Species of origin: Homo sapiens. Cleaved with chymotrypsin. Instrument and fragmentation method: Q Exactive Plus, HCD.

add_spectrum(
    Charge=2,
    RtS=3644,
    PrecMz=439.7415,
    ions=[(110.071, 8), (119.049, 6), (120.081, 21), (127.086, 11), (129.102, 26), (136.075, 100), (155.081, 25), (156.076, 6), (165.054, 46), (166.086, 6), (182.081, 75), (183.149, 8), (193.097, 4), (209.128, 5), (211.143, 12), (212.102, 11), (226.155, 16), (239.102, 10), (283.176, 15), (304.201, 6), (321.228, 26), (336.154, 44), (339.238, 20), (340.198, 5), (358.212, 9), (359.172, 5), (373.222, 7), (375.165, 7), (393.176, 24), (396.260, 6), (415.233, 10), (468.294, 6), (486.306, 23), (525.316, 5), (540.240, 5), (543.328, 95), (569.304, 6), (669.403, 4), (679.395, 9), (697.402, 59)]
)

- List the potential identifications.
  #1 KPLFGPGY (99%)

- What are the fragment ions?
  120.081 is immonium F, 127.086 is GP-28 internal, 136.075 is immonium Y, 155.081 is GP internal, 182.081 is y1, 183.149 is PL-28 internal, 209.128 is b2-17, 211.143 is PL internal, 212.102 is GPG internal, 226.155 is b2, 239.102 is y2, 321.228 is b3-18, 336.154 is y3, 339.238 is b3, 340.198 is b7-18^2+, 358.212 is PLF internal, 359.172 is FGPG internal, 375.165 is y4-18, 393.176 is y4, 415.233 is PLFG internal, 468.294 is b4-18, 486.306 is b4, 525.316 is b5-18, 540.240 is y5, 543.328 is b5, 569.304 is PLFGPG internal, 669.403 is a7, 679.395 is b7-18, 697.402 is b7

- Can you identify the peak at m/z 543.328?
  The ion b5 accounts for m/z 543.328: the first 5 residues (KPLFG), charge 1+.

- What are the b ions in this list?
  b2, b3, b4, b5 and b7.

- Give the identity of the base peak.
  m/z 136.075, ion immonium Y, the immonium ion of tyrosine.